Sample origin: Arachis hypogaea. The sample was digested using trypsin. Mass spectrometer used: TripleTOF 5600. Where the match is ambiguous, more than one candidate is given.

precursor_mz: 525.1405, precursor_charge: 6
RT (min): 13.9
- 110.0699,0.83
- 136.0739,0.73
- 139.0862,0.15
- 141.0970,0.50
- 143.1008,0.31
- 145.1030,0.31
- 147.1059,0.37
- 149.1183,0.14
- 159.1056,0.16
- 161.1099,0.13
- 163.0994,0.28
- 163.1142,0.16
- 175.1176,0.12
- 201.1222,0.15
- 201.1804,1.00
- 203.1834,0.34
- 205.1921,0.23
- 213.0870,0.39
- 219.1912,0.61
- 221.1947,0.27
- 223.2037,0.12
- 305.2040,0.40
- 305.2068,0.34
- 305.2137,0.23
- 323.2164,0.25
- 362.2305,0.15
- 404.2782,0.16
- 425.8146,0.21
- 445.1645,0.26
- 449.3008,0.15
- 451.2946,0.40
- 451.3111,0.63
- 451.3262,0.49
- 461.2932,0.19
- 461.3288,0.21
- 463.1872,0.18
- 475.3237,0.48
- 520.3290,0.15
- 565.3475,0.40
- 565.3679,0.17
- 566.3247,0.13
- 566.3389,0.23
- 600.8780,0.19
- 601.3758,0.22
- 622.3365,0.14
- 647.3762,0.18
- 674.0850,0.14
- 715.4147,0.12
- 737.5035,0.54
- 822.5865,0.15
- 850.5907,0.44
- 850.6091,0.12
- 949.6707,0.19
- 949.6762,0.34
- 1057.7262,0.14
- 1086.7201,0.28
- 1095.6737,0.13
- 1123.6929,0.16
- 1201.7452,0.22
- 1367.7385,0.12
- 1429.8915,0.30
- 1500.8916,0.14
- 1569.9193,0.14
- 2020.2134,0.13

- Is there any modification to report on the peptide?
  Yes. Mods: an iTRAQ 8-plex tag on the N-terminus, an iTRAQ 8-plex tag on K1, deamidation on N5, an iTRAQ 8-plex tag on K10 and an iTRAQ 8-plex tag on K17.

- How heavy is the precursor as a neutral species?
  (m/z − 1.00728) × 6 = 3144.799 Da.

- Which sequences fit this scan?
  1) [+304.2054]-K[+304.2054]LVHN[+0.9840]IDASK[+304.2054]PDYSVNK[+304.2054] (prob. 0.95)

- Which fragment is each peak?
  y1 451.3111 | y2 565.3679 | b1 737.5035 | b2 850.5907 | b3 949.6707 | b4 1086.7201 | b5 1201.7452 | b5^2+ 601.3758 | b8 1500.8916 | b10 2020.2134 | b10^3+ 674.0850 | b9-H2O 1569.9193 | a2 822.5865 | imm H 110.0699 | imm Y 136.0739 | cleaved tag 305.2137

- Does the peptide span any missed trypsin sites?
  n = 1; after K1.